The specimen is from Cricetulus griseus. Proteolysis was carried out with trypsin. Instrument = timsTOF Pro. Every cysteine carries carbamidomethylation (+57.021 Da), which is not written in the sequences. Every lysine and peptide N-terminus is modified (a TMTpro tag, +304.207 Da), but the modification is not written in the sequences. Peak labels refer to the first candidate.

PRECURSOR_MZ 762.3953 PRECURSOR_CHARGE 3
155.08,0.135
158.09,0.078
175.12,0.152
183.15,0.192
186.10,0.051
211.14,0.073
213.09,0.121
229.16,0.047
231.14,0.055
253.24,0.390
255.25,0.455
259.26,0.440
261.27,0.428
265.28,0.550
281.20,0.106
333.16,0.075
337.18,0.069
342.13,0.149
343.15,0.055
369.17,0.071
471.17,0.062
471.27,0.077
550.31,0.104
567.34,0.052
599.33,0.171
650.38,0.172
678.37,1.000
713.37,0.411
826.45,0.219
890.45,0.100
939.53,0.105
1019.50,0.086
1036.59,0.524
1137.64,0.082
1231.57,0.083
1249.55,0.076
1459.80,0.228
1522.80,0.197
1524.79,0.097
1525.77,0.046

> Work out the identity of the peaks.
175.12,y1
471.27,y5
599.33,y7
713.37,y8
826.45,y9
939.53,y10
1036.59,y11
1137.64,y12
550.31,b3
678.37,b4
890.45,b6
1019.50,b7
158.09,y1-NH3
1231.57,b9-H2O
650.38,a4
155.08,int GP
183.15,int PL-CO
211.14,int PL
213.09,int PD
342.13,int PDE
471.17,int PDEE

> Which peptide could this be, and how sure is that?
STGQPDEETPLLNGAGPAAR - 99%

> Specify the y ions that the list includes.
y1, y5, y7, y8, y9, y10, y11 and y12.

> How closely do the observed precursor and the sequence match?
The mass error is +0.9 ppm, as the calculated m/z is 762.3946.

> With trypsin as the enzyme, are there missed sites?
Zero.

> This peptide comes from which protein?
Chloride channel protein (Clcn7, A0A9J7JVZ5), residues 26 to 45.